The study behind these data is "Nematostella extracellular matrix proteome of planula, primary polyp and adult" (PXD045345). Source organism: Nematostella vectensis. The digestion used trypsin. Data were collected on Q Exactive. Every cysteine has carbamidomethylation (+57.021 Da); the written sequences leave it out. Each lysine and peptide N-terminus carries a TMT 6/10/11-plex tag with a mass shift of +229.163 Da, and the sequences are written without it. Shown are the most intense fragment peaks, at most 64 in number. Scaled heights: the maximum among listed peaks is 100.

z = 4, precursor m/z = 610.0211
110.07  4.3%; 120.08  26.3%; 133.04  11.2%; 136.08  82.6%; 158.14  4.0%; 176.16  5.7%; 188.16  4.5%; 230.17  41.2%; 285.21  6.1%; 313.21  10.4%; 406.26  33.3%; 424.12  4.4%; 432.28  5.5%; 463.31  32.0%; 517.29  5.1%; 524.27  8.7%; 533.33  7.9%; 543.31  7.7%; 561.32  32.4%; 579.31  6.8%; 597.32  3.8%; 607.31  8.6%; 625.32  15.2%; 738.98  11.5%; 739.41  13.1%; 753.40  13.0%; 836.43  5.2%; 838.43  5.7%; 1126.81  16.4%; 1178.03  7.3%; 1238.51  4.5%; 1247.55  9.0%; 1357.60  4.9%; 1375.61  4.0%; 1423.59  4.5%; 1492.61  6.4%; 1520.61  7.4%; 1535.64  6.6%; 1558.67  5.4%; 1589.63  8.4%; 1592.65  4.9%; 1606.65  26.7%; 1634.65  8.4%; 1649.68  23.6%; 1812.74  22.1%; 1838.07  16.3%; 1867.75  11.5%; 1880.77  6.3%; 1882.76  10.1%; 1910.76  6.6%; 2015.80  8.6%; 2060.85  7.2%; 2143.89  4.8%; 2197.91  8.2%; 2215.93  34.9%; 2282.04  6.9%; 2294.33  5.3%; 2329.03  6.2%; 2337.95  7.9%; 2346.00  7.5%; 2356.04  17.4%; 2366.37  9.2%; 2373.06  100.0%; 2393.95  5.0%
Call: M(ox)FTYGGCQGNANNFESK + a calcium ion in place of two protons (+37.947 Da) (site open) - strong, 90%
Neutral mass: 2436.055 Da
Interpreted peaks: 136.08 Imm-Y | 230.17 intact tag | 561.32 b3-CH4SO | 463.31 y2 | 120.08 Imm-F | 1649.68 y13 | 1812.74 y14 | 625.32 b3 | 133.04 Imm-C(cam) | 524.27 b2 | 607.31 b3-H2O | 2060.85 y16 | 1535.64 y11 | 1910.76 b15-CH4SO | 838.43 b6-CH4SO | 1357.60 y10-H2O | 1592.65 y12 | 1375.61 y10 | 597.32 a3